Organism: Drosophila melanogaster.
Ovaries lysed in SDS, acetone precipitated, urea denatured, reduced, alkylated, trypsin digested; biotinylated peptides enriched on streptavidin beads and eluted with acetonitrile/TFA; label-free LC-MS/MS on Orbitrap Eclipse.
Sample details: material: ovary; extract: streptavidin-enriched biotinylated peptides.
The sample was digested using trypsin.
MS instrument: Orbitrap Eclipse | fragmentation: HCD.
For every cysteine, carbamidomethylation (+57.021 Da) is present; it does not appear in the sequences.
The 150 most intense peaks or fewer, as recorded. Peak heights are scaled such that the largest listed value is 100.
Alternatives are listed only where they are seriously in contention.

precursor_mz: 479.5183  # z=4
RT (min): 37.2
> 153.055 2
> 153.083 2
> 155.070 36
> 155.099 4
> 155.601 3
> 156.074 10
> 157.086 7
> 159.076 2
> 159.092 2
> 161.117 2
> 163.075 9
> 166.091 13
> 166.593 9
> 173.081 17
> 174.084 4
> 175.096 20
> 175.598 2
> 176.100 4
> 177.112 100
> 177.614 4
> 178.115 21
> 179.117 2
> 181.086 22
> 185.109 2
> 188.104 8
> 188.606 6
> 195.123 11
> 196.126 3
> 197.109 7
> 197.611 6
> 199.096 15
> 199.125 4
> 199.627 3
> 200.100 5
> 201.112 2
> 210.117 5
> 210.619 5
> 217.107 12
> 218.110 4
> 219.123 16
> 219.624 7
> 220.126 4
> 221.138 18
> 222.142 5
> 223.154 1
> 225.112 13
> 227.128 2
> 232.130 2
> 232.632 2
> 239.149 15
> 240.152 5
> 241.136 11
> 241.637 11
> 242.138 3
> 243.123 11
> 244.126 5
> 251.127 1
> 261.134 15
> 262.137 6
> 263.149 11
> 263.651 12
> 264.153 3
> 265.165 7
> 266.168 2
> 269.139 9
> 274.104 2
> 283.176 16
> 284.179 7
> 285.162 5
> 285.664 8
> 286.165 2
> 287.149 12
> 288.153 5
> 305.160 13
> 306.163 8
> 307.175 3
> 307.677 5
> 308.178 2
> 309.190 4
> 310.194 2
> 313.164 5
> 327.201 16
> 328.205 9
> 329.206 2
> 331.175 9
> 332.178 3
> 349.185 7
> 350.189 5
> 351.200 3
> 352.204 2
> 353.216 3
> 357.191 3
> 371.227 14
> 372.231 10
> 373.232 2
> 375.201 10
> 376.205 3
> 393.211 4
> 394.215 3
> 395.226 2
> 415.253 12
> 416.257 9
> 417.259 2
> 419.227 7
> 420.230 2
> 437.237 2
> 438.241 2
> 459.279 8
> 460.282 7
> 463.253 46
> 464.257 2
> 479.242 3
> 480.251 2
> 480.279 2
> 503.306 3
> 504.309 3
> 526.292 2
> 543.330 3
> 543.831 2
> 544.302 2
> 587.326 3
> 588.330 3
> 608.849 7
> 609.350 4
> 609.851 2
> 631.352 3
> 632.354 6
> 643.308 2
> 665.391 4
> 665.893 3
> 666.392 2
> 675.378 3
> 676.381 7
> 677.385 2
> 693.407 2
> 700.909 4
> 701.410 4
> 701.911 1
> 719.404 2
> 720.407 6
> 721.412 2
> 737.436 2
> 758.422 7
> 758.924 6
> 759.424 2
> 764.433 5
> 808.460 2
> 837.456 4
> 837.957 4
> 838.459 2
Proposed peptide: AGISADALMAKISIQNRR, 0.90
Modifications: none; Formula: C80H143N27O25S; Matched intensity: 6%; Backbone bonds with an ion: 6 of 17; Measured neutral mass: 1914.044 Da; Order not shown by the fragments: A1-I3, S4-A5, A10-R18
Identified fragments:
y9++: 543.330
y9++ M+1: 543.831
y10++: 608.849
y10++ M+1: 609.350
y10++ M+2: 609.851
y11++: 665.391
y11++ M+1: 665.893
y11++ M+2: 666.392
y12++: 700.909
y12++ M+1: 701.410
y12++ M+2: 701.911
y13++: 758.422
y13++ M+1: 758.924
y13++ M+2: 759.424
y15++: 837.456
y15++ M+1: 837.957
y15++ M+2: 838.459